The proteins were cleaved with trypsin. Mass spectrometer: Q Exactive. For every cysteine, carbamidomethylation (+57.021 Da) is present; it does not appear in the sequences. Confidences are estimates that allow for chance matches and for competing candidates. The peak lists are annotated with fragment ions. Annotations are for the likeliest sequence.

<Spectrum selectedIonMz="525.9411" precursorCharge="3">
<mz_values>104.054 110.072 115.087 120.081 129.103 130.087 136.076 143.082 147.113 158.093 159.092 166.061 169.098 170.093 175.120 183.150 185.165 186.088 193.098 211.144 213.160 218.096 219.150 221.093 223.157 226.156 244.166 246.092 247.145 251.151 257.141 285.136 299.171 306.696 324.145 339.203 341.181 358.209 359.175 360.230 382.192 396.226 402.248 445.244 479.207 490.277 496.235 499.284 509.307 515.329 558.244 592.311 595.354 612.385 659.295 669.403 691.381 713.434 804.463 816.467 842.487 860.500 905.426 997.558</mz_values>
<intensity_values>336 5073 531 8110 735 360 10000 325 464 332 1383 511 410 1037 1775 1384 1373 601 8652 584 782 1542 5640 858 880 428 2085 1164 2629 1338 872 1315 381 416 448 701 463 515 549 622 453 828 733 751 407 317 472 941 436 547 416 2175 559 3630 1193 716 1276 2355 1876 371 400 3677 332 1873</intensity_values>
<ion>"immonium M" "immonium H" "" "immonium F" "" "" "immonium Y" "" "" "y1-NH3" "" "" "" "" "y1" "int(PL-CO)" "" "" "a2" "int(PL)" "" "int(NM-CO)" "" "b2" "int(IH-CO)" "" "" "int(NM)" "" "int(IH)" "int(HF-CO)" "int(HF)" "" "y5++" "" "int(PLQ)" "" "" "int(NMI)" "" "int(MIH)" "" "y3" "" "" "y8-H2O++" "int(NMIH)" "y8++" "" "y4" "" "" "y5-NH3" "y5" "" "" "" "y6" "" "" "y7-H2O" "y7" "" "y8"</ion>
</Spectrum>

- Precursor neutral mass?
  1574.801 Da [(m/z − 1.00728) × 3].

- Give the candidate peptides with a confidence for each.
  - GYNMIHFTPLQVR, probability 0.99

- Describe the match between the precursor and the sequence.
  A theoretical m/z of 525.9415 puts the error at -0.8 ppm.

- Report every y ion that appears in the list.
  y1, y3, y4, y5, y6, y7 and y8.

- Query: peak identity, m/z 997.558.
  It is y8 at m/z 997.558: the last 8 residues (HFTPLQVR), charge 1+.